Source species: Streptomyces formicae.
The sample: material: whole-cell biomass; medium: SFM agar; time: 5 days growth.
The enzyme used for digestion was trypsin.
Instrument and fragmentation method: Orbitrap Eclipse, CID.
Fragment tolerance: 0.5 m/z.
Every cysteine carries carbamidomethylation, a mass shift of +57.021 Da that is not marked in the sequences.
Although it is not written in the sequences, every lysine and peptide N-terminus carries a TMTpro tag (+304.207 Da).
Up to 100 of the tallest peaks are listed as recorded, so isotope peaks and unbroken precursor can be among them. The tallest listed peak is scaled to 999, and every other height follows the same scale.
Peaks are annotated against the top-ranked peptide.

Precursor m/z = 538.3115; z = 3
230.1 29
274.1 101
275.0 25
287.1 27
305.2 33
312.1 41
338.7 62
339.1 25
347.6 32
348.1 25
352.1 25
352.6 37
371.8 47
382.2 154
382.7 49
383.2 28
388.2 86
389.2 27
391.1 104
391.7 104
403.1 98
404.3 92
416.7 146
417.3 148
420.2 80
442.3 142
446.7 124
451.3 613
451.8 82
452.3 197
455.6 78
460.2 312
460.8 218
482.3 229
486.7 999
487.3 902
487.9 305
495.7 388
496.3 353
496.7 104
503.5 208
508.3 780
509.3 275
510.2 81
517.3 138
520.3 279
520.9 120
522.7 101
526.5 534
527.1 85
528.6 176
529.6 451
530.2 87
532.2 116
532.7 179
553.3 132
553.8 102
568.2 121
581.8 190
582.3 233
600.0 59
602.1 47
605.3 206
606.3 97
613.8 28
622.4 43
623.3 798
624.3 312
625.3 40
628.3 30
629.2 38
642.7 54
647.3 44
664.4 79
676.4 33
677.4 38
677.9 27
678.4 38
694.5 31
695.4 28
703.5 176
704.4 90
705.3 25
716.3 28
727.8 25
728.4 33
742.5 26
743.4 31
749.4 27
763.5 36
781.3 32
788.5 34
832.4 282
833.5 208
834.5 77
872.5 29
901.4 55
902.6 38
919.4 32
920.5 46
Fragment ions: y(1) 451.3, y(2) 508.3, y(3) 623.3, y(4) 694.5, y(5) 781.3, y(5)++ 391.1, b(2) 517.3, b(3) 703.5, b(4) 832.4, b(4)++ 416.7, b(5) 919.4, b(5)++ 460.2, b(6)++ 495.7, b(7)++ 553.3, b(8)++ 581.8, b(6)-H2O++ 486.7, y(8)++ or y(3)-H2O 605.3, y(2) isotope 509.3, y(3) isotope 624.3, b(3) isotope 704.4
Best match: VLWESADGK 99%
Mods: only the fixed ones
Chemical formula: C61[13C]14H119N13[15N]4O21
Monoisotopic mass: 1611.9118 Da
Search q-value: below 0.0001
Neutral mass: 1611.913 Da